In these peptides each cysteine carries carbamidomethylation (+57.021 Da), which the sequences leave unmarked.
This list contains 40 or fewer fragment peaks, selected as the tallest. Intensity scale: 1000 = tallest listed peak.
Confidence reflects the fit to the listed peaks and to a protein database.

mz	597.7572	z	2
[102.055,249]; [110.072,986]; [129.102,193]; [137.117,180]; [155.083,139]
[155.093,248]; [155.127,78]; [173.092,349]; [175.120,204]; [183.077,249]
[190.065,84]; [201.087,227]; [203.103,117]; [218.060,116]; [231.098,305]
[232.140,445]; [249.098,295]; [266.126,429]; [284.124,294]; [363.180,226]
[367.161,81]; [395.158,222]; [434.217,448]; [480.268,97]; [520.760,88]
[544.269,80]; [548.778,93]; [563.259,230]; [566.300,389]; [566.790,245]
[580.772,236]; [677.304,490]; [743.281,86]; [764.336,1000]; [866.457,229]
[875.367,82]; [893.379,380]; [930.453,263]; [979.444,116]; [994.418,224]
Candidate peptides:
1. EATESNEAMGR	99%
Monoisotopic mass: 1193.4983 Da
Cleavages seen: 9 of 10
From protein: Myosin-11 (MYH11, P35749)
Organism: Homo sapiens
Observed mass: 1193.500 Da
Order taken from the database: E1-A2
Annotation: y_7 = 764.336; y_6 = 677.304; y_4 = 434.217; y_2 = 232.140; y_8 = 893.379; a_2 = 173.092; int. TE = 231.098; b_3-H2O = 284.124; b_2-H2O = 183.077; a_1 = 102.055; y_5 = 563.259; b_2 = 201.087; y_3 = 363.180; y_9 = 994.418; y_1 = 175.120; int. TE-CO = 203.103; b_7-H2O = 743.281; y_8-H2O = 875.367

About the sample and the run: Sample from Homo sapiens. The sample: material: prostate tissue, formalin-fixed paraffin-embedded; method: Super-SILAC spike-in standard, SAX fractionation, Q Exactive; extract: whole cell protein extract, FASP digest. The peptide ions were fragmented by HCD.